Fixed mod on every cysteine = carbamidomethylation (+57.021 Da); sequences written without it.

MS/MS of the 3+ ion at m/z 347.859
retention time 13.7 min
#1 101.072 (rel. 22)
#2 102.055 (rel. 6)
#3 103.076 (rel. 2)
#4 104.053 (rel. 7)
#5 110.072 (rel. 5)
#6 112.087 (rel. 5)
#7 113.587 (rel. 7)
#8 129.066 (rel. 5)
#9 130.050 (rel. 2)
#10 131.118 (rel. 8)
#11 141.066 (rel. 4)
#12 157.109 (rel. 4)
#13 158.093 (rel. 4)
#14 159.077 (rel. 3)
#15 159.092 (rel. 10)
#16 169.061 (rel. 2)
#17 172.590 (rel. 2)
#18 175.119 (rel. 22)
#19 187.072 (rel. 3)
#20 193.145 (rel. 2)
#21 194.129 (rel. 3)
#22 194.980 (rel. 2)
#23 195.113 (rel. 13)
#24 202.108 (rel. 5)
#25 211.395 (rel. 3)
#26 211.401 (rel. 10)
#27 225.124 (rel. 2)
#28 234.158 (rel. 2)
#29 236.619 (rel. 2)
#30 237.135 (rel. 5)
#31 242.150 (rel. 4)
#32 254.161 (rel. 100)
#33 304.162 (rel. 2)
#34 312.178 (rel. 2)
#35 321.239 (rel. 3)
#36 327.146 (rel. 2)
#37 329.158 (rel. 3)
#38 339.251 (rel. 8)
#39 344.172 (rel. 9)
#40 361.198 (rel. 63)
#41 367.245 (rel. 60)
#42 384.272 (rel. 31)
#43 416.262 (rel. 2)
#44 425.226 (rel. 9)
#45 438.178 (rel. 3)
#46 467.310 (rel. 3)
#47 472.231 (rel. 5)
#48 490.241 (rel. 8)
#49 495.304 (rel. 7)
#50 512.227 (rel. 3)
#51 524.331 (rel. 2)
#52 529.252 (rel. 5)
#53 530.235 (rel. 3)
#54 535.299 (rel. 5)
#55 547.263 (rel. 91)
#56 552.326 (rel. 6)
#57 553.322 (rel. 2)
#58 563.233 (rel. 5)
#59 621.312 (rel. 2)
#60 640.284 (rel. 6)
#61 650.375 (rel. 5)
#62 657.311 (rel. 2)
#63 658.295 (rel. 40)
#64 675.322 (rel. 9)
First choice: RPLQGEWR
P(correct): 99%
Not ruled out: -
Elemental formula: C46H72N16O12
Monoisotopic mass: 1040.5516 Da
Explained intensity: 78%
Bonds covered: 6 of 7
Observed mass: 1040.555 Da
Peak annotations: 175.12 -> y1 | 361.20 -> y2 | 490.24 -> y3 | 547.26 -> y4 | 675.32 -> y5 | 254.16 -> b2 | 367.25 -> b3 | 495.30 -> b4 | 552.33 -> b5 | 157.11 -> y1-18 | 158.09 -> y1-17 | 344.17 -> y2-17 | 172.59 -> y2-17^2 | 472.23 -> y3-18 | 236.62 -> y3-18^2 | 529.25 -> y4-18 | 530.24 -> y4-17 | 657.31 -> y5-18 | 658.30 -> y5-17 | 329.16 -> y5-18^2 | 237.14 -> b2-17 | 535.30 -> b5-17 | 425.23 -> b7-18^2 | 339.25 -> a3 | 467.31 -> a4 | 524.33 -> a5 | 159.08 -> GE-28 internal | 169.06 -> GE-18 internal | 187.07 -> GE internal | 242.15 -> LQ internal | 101.07 -> immonium Q | 102.06 -> immonium E | 112.09 -> immonium R-17 | 159.09 -> immonium W

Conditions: Origin (species): Homo sapiens. Sample conditions: strain: U2OS; material: cells; extract: SUMO-modified peptides enriched; method: Q Exactive HF, fractionated; fraction: fraction 5. Digestion: trypsin. Method used for fragmentation: HCD.